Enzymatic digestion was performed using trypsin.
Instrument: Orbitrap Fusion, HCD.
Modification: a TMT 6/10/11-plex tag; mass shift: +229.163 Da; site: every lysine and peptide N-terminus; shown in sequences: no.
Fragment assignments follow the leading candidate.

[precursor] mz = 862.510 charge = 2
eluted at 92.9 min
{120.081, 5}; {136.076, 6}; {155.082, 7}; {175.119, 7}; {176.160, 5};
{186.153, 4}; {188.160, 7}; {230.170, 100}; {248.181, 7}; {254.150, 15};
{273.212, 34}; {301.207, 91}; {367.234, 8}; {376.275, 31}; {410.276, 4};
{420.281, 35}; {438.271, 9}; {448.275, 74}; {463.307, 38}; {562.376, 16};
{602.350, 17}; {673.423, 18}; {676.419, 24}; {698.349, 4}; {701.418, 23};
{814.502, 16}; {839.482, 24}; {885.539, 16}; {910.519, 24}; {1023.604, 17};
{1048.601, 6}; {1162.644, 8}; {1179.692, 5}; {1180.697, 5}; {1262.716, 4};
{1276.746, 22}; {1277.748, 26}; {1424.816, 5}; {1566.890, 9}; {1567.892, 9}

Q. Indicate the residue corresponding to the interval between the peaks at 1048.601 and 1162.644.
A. They sit 114.043 apart, and that matches asparagine (N) (residue mass 114.043).

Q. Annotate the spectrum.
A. y1 at 376.275 | y2 at 463.307 | y3 at 562.376 | y4 at 676.419 | y5 at 839.482 | y6 at 910.519 | y7 at 1023.604 | y9 at 1179.692 | y10 at 1276.746 | b1 at 301.207 | b2 at 448.275 | b4 at 602.350 | b5 at 701.418 | b6 at 814.502 | b7 at 885.539 | b8 at 1048.601 | b9 at 1162.644 | a1 at 273.212 | a2 at 420.281 | a5 at 673.423 | internal PG at 155.082 | internal PGV at 254.150 | internal PGVL at 367.234 | internal PGVLA at 438.271 | immonium F at 120.081 | immonium Y at 136.076 | tag ion at 230.170 | y9 isotope at 1180.697 | y10 isotope at 1277.748

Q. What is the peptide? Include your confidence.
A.
#1 AFPGVLAYNVSK | confident, 99%